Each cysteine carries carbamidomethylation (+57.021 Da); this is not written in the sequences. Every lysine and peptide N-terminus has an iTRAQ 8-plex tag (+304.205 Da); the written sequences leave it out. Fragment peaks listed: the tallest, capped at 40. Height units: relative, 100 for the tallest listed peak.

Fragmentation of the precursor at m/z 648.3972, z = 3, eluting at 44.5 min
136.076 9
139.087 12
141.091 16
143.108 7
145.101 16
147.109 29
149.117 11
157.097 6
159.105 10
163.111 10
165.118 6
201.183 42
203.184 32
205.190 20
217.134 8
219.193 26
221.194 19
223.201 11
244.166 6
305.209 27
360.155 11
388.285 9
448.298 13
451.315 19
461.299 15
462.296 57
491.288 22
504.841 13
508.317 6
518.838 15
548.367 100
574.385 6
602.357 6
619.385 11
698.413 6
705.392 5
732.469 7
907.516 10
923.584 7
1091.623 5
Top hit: WKIPFDPK (confident, 98%)
Explained intensity: 41%
Bonds covered: 5 of 7
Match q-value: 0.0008
Measured neutral mass: 1942.170 Da
Fragment ions:
ion	m/z
whole tag	305.209
PFD internal	360.155
y1	451.315
b2²⁺	462.296
b1	491.288
b3²⁺	518.838
y2	548.367
b6²⁺	698.413
y5	907.516
b2	923.584

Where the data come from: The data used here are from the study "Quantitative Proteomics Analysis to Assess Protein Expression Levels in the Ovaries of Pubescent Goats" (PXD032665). The sample under study is from Capra hircus. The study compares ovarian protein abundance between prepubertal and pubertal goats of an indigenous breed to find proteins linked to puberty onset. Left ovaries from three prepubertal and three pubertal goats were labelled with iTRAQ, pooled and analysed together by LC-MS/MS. Conditions of this sample: strain: Anhui white goat; material: ovary; itraq mix: prepubertal and pubertal ovaries. Proteins were digested with trypsin. MS instrument: Q Exactive HF.